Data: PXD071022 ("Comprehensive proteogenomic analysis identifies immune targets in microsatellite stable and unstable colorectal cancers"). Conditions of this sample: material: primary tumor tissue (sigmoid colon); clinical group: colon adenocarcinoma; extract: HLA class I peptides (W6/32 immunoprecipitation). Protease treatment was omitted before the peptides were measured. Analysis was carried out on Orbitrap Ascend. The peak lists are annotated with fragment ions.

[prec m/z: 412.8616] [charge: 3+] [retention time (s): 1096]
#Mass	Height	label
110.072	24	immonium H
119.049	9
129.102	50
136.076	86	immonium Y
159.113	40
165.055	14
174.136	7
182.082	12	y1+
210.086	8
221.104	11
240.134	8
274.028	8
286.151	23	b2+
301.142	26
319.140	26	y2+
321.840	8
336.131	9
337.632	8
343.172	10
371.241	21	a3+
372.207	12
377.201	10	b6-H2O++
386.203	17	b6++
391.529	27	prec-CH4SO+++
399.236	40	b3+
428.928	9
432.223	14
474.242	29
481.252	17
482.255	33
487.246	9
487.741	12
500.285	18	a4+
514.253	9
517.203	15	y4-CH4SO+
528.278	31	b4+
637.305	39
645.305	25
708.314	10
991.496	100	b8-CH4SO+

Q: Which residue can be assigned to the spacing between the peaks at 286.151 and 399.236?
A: They sit 113.085 apart, and that matches leucine or isoleucine (L/I) (residue mass 113.084).

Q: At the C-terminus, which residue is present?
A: Y, that is, tyrosine.

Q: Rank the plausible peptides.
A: RELEKDM(ox)HY
Certainty: 99%

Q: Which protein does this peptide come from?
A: Ras-related GTP-binding protein A (RRAGA, Q7L523), residues 97 to 105; it is shared, with other genes numbering 1.

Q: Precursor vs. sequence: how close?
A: The calculated value is m/z 412.8608, and the resulting error is +2.0 ppm.

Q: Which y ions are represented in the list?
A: y1 and y2.

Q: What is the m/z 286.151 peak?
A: The signal at m/z 286.151 corresponds to b2+, namely the first 2 residues (RE), charge 1+.